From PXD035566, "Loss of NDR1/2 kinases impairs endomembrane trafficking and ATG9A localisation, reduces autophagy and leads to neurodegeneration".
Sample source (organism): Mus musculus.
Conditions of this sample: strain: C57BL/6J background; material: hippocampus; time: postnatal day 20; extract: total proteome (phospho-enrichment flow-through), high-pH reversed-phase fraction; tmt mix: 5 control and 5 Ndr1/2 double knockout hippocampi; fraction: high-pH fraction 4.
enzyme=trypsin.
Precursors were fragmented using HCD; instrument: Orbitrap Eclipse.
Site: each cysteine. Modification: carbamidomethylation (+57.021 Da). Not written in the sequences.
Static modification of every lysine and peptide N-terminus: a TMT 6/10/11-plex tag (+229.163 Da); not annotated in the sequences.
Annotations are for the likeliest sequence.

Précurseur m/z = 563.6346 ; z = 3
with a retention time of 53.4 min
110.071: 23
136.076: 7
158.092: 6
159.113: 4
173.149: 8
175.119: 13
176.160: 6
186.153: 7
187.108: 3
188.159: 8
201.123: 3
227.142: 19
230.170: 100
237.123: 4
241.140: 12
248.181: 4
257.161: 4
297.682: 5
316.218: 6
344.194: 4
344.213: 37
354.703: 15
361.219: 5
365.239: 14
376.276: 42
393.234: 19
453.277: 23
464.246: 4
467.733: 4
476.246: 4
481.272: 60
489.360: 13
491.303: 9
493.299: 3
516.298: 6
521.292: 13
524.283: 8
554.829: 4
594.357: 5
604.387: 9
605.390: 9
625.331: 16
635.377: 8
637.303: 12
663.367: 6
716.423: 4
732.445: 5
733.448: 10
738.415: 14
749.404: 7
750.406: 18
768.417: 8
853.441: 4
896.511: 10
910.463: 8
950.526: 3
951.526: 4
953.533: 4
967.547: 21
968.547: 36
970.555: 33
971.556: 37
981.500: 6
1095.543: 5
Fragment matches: y1 (175.119), y3 (361.219), y4 (524.283), y5 (625.331), y6 (738.415), y7 (853.441), y8 (910.463), y9 (981.500), y10 (1095.543), b1 (344.213), b2 (481.272), b2++ (241.140), b3 (594.357), b3++ (297.682), b4++ (354.703), b7++ (476.246), y1-NH3 (158.092), y2-NH3 (257.161), y3-NH3 (344.194), b2-NH3 (464.246), b7-NH3++ (467.733), a1 (316.218), a2 (453.277), immonium H (110.071), immonium Y (136.076), whole tag (230.170)
Matches: {"NHLNAGDITYSVR": "almost certain"}
Intensity explained: 48% | Bonds covered: 11 of 12 | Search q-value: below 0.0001 | Protein's organism: Mus musculus